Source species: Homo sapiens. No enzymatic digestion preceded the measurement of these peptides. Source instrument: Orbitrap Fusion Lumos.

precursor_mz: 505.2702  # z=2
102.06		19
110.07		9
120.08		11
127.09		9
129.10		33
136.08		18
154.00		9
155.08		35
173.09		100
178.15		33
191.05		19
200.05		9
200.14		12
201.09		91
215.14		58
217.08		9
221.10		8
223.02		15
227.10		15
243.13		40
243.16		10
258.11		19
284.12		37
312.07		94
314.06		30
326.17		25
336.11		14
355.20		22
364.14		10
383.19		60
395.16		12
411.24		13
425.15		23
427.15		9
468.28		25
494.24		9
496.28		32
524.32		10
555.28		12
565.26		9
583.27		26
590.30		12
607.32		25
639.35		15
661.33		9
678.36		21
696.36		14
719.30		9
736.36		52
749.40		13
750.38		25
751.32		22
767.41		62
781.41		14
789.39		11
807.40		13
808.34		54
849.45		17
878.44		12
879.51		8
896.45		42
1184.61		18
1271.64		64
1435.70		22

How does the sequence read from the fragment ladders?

The precursor sits at m/z 505.2702 with charge 2+, so the neutral mass is 1008.526 Da.

y ladder, starting at 19.018 for water plus a proton, read from the C-terminus:
y 411.24: +392.22 = an unresolved gap
y 524.32: +113.08 = L/I
y 639.35: +115.03 = D
y 767.41: +128.06 = Q
y 896.45: +129.04 = E
What remains between the final y ion and the whole peptide (MH+)? 113.08 = L/I

From a start of one proton (1.007), the b ions read from the N-terminal end:
b2 243.13: +242.12 = a gap, perhaps E + L/I, or K + N
b 736.36: +493.23 = an unresolved gap
b 849.45: +113.09 = L/I
Going from the last b ion to the whole peptide (MH+ minus water): 142.07 = possibly A + A

Given the precursor mass, the b ion at 736.36 and the y ion at 411.24 break bonds that are 137.06 apart: H

These steps get as far as LEQDLHL(142.07 Da), leaving the gaps open. Each L may be isoleucine.

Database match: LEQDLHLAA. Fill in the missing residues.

Gap 142.07 -> AA (142.074)
Its calculated mass is 1008.524 Da, and the precursor gives 1008.526.

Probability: 99%
Fragment assignments:
102.06: Imm-E
110.07: Imm-H
215.14: a2
243.13: b2
411.24: y4
494.24: int(QDLH)
524.32: y5
639.35: y6
736.36: b6
749.40: y7-H2O
750.38: y7-NH3
767.41: y7
849.45: b7
878.44: y8-H2O
896.45: y8